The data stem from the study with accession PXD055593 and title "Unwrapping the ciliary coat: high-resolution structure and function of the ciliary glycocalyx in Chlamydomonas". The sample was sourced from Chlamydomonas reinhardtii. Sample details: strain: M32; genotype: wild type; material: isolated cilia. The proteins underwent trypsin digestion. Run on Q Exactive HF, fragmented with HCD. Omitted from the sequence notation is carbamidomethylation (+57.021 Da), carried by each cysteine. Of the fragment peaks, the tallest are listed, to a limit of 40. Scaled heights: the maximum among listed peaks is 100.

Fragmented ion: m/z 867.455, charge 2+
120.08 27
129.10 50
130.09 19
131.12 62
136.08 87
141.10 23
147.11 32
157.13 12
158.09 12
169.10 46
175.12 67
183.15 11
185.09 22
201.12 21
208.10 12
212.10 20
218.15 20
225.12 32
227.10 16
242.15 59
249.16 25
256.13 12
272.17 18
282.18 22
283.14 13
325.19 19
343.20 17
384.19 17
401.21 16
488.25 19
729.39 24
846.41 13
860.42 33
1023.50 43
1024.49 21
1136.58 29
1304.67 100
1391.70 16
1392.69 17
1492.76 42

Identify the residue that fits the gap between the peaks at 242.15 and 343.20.
The gap amounts to 101.05; the matching residue is threonine (T) at residue mass 101.05.

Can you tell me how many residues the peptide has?
The peptide is 16 residues long.

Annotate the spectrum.
175.12 -> y1, 401.21 -> y3, 488.25 -> y4, 729.39 -> y7, 860.42 -> y8, 1023.50 -> y9, 1136.58 -> y10, 1304.67 -> y12, 1391.70 -> y13, 1492.76 -> y14, 242.15 -> b2, 343.20 -> b3, 158.09 -> y1-NH3, 384.19 -> y3-NH3, 225.12 -> b2-NH3, 325.19 -> b3-H2O, 141.10 -> int(PA-CO), 169.10 -> int(PA), 185.09 -> int(SP), 201.12 -> int(LS), 227.10 -> int(PE), 256.13 -> int(SPA), 282.18 -> int(PAI), 136.08 -> immonium Y, 1392.69 -> y13 M+1

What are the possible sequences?
#1 LQTSPAIYMGALSPER (99%)